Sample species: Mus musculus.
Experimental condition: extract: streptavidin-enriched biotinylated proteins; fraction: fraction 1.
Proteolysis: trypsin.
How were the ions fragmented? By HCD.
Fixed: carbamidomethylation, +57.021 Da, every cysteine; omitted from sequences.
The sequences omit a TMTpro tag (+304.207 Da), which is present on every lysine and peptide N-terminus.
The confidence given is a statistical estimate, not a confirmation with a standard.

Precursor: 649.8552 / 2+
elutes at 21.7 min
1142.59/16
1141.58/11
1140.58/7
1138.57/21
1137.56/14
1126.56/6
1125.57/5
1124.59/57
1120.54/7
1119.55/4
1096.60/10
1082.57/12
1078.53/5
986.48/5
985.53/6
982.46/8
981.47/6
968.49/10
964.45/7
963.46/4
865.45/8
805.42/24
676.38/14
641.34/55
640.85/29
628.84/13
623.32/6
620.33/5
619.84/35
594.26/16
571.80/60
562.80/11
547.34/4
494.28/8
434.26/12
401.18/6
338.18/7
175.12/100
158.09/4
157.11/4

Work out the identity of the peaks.
175.12 y1 +R, 494.28 y3 +YR, 623.32 y4 +E, 865.45 y6 +LE, 434.26 b1 +E, 547.34 b2 +L, 676.38 b3 +E, 805.42 b4 +E, 968.49 b5 +Y, 1124.59 b6 +R, 562.80 b6++, 157.11 y1-H2O, 158.09 y1-NH3, 640.85 precursor-H2O++, 641.34 precursor-NH3++

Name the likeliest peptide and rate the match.
ELEEYRR
Reliability: 0.99

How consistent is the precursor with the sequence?
Theory gives m/z 649.8548; the error is then +0.6 ppm.

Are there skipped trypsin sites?
No cut occurred after R6, so the count is 1.